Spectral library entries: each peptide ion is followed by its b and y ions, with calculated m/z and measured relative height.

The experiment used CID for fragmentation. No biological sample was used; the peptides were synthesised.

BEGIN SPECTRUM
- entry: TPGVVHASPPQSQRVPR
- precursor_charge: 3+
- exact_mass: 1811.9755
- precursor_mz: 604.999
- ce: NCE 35
mz;rel_int;Ion
175.1190;15;y1+
186.1237;3;y3++
199.1077;33;b2+
256.1292;58;b3+
264.1743;7;y4++
272.1717;33;y2+
296.1661;9;b6++
328.2036;18;y5++
331.6847;5;b7++
355.1976;126;b4+
371.2401;24;y3+
375.2007;12;b8++
423.7271;9;b9++
454.2660;417;b5+
472.2534;10;b10++
484.2752;28;y8++
527.3412;42;y4+
532.8016;286;y9++
536.2827;21;b11++
576.3176;595;y10++
611.8362;309;y11++
643.8280;16;b13++
655.3998;11;y5+
662.3621;87;b7+
680.3657;999;y12++
721.8786;51;b14++
729.8998;831;y13++
742.4318;18;y6+
749.3940;84;b8+
771.4128;33;b15++
779.4341;339;y14++
807.9448;567;y15++
819.9391;27;b16++
846.4468;8;b9+
856.4712;19;y16++
870.4904;11;y7+
943.4996;2;b10+
967.5432;4;y8+
1064.5959;8;y9+
1151.6279;3;y10+
1158.5902;3;b12+
1222.6650;4;y11+
1458.7925;1;y13+
END SPECTRUM

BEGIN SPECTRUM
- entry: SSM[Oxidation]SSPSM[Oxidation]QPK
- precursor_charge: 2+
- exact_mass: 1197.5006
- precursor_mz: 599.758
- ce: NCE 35
mz;rel_int;Ion
244.1656;79;y2+
322.1067;50;b3+
372.2242;30;y3+
409.1388;63;b4+
439.2078;5;y8++
496.1708;220;b5+
512.7255;330;y9++
519.2595;80;y4+
556.2416;66;y10++
593.2236;71;b6+
606.2916;6;y5+
703.3444;999;y6+
790.3763;190;y7+
827.2910;16;b8+
877.4084;250;y8+
955.3495;88;b9+
1052.4023;15;b10+
END SPECTRUM

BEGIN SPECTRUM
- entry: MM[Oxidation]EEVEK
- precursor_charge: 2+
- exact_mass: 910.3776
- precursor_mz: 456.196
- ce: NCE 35
mz;rel_int;Ion
147.1128;61;y1+
276.1554;71;y2+
279.0832;191;b2+
317.1581;9;y5++
375.2238;115;y3+
390.6758;106;y6++
408.1258;76;b3+
504.2664;279;y4+
537.1683;81;b4+
633.3090;999;y5+
636.2368;69;b5+
765.2794;143;b6+
780.3444;340;y6+
END SPECTRUM

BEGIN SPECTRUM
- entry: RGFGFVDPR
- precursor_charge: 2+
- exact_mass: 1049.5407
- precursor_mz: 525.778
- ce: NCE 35
mz;rel_int;Ion
175.1190;45;y1+
214.1299;1;b2+
272.1717;756;y2+
283.1477;1;b5++
317.1714;1;y5++
345.6821;1;y6++
361.1983;1;b3+
387.1987;1;y3+
390.1954;1;b7++
418.2197;1;b4+
419.2163;1;y7++
438.7218;1;b8++
447.7271;1;y8++
565.2881;1;b5+
633.3355;1;y5+
664.3566;1;b6+
690.3569;1;y6+
779.3835;999;b7+
837.4254;1;y7+
876.4363;1;b8+
894.4468;1;y8+
END SPECTRUM

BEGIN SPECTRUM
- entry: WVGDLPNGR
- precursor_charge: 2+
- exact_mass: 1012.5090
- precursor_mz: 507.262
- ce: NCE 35
mz;rel_int;Ion
175.1190;3;y1+
222.1217;1;y4++
232.1404;5;y2+
278.6637;1;y5++
286.1550;266;b2+
336.1772;1;y6++
343.1765;18;b3+
346.1833;9;y3+
364.6879;1;y7++
414.2221;9;y8++
443.2361;406;y4+
458.2034;58;b4+
556.3202;143;y5+
571.2875;104;b5+
668.3402;2;b6+
671.3471;36;y6+
728.3686;999;y7+
782.3832;2;b7+
827.4370;37;y8+
839.4046;2;b8+
END SPECTRUM

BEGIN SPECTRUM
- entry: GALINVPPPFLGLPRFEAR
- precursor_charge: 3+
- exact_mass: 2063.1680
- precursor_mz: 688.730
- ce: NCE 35
mz;rel_int;Ion
242.1499;15;b3+
246.1561;3;y2+
261.6372;1;y4++
355.2340;23;b4+
375.1987;2;y3+
388.2141;1;y6++
469.2769;11;b5+
473.2669;2;y8++
522.2671;3;y4+
529.8089;3;y9++
568.3453;169;b6+
603.3431;3;y10++
651.8695;9;y11++
665.3981;12;b7+
678.3682;4;y5+
700.3959;14;y12++
748.9222;999;y13++
762.4509;2;b8+
775.4210;4;y6+
798.4565;107;y14++
845.4956;3;b16++
855.4779;260;y15++
859.5036;22;b9+
888.5050;2;y7+
910.0169;9;b17++
912.0200;23;y16++
945.5265;2;y8+
945.5355;2;b18++
968.5620;3;y17++
1004.0806;2;y18++
1006.5720;1;b10+
1058.6106;1;y9+
1119.6561;1;b11+
1176.6776;1;b12+
1205.6790;1;y10+
1289.7616;1;b13+
1302.7317;1;y11+
1399.7844;1;y12+
1689.9839;1;b16+
END SPECTRUM

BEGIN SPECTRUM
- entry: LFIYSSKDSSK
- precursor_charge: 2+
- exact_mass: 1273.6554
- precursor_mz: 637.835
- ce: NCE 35
mz;rel_int;Ion
234.1448;45;y2+
261.1598;431;b2+
282.6530;1;y5++
321.1768;160;y3+
326.1690;2;y6++
374.2438;150;b3+
420.2367;3;b7++
436.2038;80;y4+
451.2167;82;y8++
477.7502;1;b8++
507.7588;725;y9++
521.2662;3;b9++
537.3071;25;b4+
564.2988;56;y5+
581.2930;362;y10++
624.3392;16;b5+
651.3308;155;y6+
711.3712;10;b6+
738.3629;617;y7+
839.4662;19;b7+
901.4261;999;y8+
954.4931;220;b8+
1014.5102;546;y9+
1041.5251;24;b9+
1128.5571;34;b10+
1161.5786;17;y10+
END SPECTRUM

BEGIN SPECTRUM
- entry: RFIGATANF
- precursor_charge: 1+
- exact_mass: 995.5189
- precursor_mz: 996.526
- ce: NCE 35
mz;rel_int;Ion
280.1292;3;y2+
304.1768;41;b2+
351.1663;15;y3+
417.2609;75;b3+
452.2140;27;y4+
474.2823;79;b4+
523.2511;3;y5+
545.3195;88;b5+
580.2725;18;y6+
646.3671;141;b6+
693.3566;31;y7+
717.4042;295;b7+
831.4471;999;b8+
840.4250;66;y8+
END SPECTRUM

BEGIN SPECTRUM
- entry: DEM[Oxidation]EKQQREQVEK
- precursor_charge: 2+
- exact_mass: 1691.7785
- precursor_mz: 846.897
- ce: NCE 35
mz;rel_int;Ion
276.1554;46;y2+
392.1122;62;b3+
586.8228;133;y9++
632.3250;81;y5+
649.2498;55;b5+
651.3441;97;y10++
659.7883;38;b10++
709.3224;115;b11++
724.8618;336;y11++
773.8438;590;b12++
777.3083;82;b6+
788.4261;73;y6+
789.3831;999;y12++
916.4847;36;y7+
1044.5432;89;y8+
1061.4680;68;b8+
1190.5106;34;b9+
1318.5692;73;b10+
END SPECTRUM